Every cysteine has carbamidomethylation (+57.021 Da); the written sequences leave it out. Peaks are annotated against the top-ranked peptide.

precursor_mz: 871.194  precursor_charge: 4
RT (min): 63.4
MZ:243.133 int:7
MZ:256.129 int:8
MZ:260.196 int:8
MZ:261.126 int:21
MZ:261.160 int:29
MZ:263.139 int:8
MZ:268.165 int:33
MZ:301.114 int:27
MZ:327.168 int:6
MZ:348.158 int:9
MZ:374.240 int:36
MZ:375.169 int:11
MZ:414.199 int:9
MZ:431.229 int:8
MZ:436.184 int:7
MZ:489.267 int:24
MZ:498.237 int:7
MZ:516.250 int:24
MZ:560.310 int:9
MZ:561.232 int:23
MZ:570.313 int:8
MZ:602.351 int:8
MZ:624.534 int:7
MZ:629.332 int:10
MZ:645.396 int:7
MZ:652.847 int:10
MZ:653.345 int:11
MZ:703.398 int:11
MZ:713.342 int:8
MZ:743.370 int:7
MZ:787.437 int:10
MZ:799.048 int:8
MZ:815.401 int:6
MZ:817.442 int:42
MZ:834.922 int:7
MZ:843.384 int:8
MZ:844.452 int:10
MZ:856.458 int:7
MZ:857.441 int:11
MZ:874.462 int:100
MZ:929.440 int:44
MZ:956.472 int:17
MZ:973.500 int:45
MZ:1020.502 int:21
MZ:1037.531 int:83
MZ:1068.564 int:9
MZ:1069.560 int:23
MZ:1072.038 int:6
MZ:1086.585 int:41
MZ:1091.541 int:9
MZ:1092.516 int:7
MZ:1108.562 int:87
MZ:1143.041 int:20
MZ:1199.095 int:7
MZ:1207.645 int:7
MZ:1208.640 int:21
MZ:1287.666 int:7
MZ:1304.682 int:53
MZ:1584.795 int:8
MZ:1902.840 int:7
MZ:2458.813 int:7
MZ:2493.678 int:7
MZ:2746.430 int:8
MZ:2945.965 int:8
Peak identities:
ion	m/z
int(LE)	243.133
int(PAS)	256.129
y2	260.196
int(IM(ox))	261.126
b2	261.160
int(PVA)	268.165
int(NGE)	301.114
int(SIM(ox))	348.158
b3	374.240
int(M(ox)IN)	375.169
int(EGLN)	414.199
int(YPVA)	431.229
int(YGNT)	436.184
y4	489.267
int(PASIM(ox))	516.250
b5	560.310
y5	602.351
int(PASIM(ox)I)	629.332
y12^2	652.847
y12^2 13C	653.345
y6	703.398
b7	787.437
y7	817.442
b8	844.452
y8-18	856.458
y8-17	857.441
y8	874.462
b9-17	956.472
b9	973.500
y9-17	1020.502
y9	1037.531
b10-18	1068.564
b10-17	1069.560
b10	1086.585
y10-17	1091.541
y10	1108.562
y11	1207.645
y12-17	1287.666
y12	1304.682
b15-17	1584.795
Proposed peptide: FLLEGLNGELPASIM(ox)INADYPVAYGNTLDNLK
Confidence: high, 99%
Molecular formula: C157H245N37O50S; Cleavages seen: 17 of 31; Protein's organism: Acetivibrio thermocellus; Neutral mass: 3480.747 Da; Order taken from the database: F1-L2, E4-G5, L6-N7, P11-Y20, D29-N30, L31-K32

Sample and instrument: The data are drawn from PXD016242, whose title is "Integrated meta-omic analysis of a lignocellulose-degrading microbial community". The peptides come from proteins digested with trypsin. Tandem mass spectra were obtained on Q Exactive by means of HCD fragmentation.